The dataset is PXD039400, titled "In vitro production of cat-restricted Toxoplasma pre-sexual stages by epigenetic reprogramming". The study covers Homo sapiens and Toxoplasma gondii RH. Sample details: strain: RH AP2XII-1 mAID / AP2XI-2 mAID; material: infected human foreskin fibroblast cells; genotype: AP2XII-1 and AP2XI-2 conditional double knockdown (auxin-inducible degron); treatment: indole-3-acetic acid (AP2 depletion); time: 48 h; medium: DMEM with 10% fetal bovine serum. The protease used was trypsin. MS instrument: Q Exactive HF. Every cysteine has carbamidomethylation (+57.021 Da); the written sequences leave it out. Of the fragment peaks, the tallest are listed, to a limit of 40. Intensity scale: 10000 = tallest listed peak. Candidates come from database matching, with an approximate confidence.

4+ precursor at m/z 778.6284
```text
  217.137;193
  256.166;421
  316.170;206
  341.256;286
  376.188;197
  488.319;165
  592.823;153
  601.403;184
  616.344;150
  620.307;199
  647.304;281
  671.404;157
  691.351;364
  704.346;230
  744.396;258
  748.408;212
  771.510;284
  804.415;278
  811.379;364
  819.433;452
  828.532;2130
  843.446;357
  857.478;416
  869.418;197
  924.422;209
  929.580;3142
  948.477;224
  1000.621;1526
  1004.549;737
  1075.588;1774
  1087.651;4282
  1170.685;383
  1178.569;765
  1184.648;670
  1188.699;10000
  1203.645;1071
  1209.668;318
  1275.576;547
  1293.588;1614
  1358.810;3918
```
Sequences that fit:
#1 MLALFDLIDTNQDNTIDTEEAKEWSAK: fairly confident
PTMs: none
Error: +2.9 ppm
Share of listed intensity explained: 14%
Protein: Calcium-binding protein TgpCaBP (TGRH88_074190, A0A7J6K452)
Position in protein: 82-108
Species: Toxoplasma gondii
Observed mass: 3110.484 Da
Peaks accounted for:
217.137: a2
316.170: b3
620.307: y5
647.304: y11++
691.351: b6
748.408: y6
811.379: y14++
819.433: y7
924.422: y16-NH3++
948.477: y8
1178.569: y10
1275.576: y11-H2O
1293.588: y11
Likely interfering peptide: VVGITSATGGLLSLLR (2+), giving b3 256.166, y4 488.319, y5 601.403, y7 771.510, y8 828.532, y9 929.580, y10 1000.621, y11 1087.651, y12 1188.699, y14 1358.810